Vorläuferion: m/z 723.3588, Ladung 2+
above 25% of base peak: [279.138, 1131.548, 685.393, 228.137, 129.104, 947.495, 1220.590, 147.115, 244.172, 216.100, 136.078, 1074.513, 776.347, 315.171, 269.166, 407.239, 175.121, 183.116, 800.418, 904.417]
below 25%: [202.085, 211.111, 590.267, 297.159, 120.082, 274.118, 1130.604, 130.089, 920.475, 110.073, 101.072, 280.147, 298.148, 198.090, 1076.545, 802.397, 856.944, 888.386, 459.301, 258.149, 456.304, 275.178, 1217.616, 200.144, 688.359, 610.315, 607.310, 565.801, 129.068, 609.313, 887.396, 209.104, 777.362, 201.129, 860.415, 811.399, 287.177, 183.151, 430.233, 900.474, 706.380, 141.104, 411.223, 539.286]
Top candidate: AGSVGGLQWC(+57.02)GEPK
Reliability: confident
Modified residues: carbamidomethylation on C10; Molecular formula: C62H96N18O20S; Theoretical neutral mass: 1444.6769 Da; Mass error: +18.1 ppm; Intensity explained: 32%; Bond coverage: 10 of 13; Organism: Homo sapiens
Assignments:
ion	m/z
y1	147.115
y2	244.172
y4	430.233
y5	590.267
y6	776.347
y7	904.417
y9	1074.513
y10	1131.548
b2	129.068
b3	216.100
b4	315.171
y1-H2O	129.104
y1-NH3	130.089
b3-H2O	198.090
b4-H2O	297.159
a2	101.072
a4	287.177

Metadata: Sample origin: Homo sapiens. Sample conditions: strain: HK-2; material: cells. enzyme=trypsin. MS instrument: Q Exactive | fragmentation: HCD.